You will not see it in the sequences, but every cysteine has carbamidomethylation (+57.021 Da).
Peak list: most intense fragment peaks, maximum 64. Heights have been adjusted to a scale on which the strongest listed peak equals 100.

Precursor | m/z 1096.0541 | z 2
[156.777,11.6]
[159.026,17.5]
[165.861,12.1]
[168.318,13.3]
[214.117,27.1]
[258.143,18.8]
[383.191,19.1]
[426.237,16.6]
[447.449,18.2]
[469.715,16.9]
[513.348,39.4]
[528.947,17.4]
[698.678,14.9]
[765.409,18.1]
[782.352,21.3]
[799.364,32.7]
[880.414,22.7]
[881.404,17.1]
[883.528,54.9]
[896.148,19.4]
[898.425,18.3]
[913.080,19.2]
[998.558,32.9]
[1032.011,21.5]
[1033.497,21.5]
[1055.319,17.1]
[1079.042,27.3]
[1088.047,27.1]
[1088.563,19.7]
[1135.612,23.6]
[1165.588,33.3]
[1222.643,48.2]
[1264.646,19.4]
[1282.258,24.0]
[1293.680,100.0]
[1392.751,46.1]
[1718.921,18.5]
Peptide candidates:
1) ELASFNHVASHDLQEPLRK	good, 90%
Formula: C96H151N29O30 | Calculated monoisotopic mass: 2190.1182 Da | Mass error: -11.2 ppm | Explained intensity: 54% | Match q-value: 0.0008 | Observed mass: 2190.094 Da
Identified fragments: y4 513.348, y7 +LQE 883.528, y8 +D 998.558, y9 +H 1135.612, y10 +S 1222.643, y11 +A 1293.680, y12 +V 1392.751, y13^2 +H 765.409, b7 799.364, b8 +V 898.425, b4-H2O 383.191, b7-NH3 782.352, b8-H2O 880.414, b8-NH3 881.404, int. VAS 258.143

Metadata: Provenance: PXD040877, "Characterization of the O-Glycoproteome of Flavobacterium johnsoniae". Source species: Flavobacterium johnsoniae UW101. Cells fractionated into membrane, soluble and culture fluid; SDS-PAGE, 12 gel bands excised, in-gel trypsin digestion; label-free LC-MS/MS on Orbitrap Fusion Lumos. Sample conditions: strain: UW101; material: soluble fraction; extract: SDS-PAGE gel bands, trypsin digest. The proteins underwent trypsin digestion. Measurements were performed with Orbitrap Fusion Lumos as the instrument.